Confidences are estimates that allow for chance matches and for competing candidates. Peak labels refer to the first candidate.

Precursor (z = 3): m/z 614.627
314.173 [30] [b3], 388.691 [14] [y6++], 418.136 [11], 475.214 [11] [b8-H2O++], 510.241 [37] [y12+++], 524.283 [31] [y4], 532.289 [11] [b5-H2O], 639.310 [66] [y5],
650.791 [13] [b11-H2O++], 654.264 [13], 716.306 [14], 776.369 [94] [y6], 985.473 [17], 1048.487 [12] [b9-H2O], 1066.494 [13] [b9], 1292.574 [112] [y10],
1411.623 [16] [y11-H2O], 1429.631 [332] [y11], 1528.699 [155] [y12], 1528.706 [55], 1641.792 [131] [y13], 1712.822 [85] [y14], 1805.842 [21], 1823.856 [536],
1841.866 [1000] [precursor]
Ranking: {"EAIVHC[Carbamidomethyl]EQVHDYVSR": "99%"}
Formula: C78H120N24O26S
Theoretical neutral mass: 1840.8526 Da
Intensity explained: 76%
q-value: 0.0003
Precursor neutral mass: 1840.859 Da
Order not shown by the fragments: C6-V9, Y12-R15

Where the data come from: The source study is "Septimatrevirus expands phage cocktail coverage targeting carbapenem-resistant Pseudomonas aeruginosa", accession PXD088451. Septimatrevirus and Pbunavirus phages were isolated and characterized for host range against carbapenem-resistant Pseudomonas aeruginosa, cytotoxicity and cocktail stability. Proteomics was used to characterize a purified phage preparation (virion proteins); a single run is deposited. The protein sample was treated with trypsin for digestion. Instrument: timsTOF HT.